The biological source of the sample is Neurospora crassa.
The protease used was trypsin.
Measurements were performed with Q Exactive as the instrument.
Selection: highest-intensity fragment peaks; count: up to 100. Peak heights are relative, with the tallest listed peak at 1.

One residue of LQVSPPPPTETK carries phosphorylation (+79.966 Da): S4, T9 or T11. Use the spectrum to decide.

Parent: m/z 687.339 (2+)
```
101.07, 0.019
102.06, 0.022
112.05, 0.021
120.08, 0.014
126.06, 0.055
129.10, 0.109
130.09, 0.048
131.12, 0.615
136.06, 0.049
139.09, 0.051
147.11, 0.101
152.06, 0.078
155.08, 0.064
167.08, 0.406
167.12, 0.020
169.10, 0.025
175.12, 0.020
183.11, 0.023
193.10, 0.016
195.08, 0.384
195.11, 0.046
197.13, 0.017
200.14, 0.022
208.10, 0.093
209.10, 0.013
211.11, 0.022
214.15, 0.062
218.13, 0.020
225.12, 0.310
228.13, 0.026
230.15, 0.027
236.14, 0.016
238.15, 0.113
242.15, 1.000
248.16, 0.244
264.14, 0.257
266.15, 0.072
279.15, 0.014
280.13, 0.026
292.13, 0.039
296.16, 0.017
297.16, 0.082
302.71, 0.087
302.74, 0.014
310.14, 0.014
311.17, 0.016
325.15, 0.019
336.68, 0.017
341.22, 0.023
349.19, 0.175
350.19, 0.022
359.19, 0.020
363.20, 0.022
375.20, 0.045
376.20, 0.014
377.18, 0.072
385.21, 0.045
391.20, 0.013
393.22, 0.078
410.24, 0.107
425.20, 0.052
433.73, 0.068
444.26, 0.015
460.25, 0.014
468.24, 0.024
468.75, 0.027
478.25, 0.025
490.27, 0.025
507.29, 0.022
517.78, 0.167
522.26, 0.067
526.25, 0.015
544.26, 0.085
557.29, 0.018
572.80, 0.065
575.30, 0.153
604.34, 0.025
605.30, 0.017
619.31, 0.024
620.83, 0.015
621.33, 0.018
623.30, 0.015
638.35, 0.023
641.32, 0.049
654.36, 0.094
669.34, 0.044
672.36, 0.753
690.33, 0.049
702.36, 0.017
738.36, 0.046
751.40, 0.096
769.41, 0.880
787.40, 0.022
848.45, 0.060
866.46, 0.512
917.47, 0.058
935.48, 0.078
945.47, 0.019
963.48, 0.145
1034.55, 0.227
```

Take y6 at 672.36, y7 at 769.41 and y8 at 866.46: this evidence fits S4 and not T9. For y6 at 672.36, y7 at 769.41 and y8 at 866.46, S4 gives a match and placement on T11 gives none. Assigned site S4: LQVS[Phospho]PPPPTETK.

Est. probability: 99%
Matched peaks: 147.11: y1; 248.16: y2; 478.25: y4; 575.30: y5; 672.36: y6; 336.68: y6++; 769.41: y7; 385.21: y7++; 866.46: y8; 433.73: y8++; 242.15: b2; 341.22: b3; 129.10: y1-H2O; 130.09: y1-NH3; 230.15: y2-H2O; 359.19: y3-H2O; 557.29: y5-H2O; 751.40: y7-H2O; 376.20: y7-H2O++; 848.45: y8-H2O; 935.48: y9-H3PO4; 468.24: y9-H3PO4++; 1034.55: y10-H3PO4; 517.78: y10-H3PO4++; 225.12: b2-NH3; 410.24: b4-H3PO4; 507.29: b5-H3PO4; 604.34: b6-H3PO4; 214.15: a2; 638.35: p-H3PO4++; 167.12: int. PP-CO; 195.11: int. PP; 200.14: int. QV-CO; 228.13: int. QV; 296.16: int. PPT; 393.22: int. PPPT; 425.20: int. PPTE; 490.27: int. PPPPT; 522.26: int. PPPTE; 526.25: int. PPTET; 619.31: int. PPPPTE; 623.30: int. PPPTET; 101.07: immonium Q; 102.06: immonium E; 468.75: y9-H3PO4++ M+1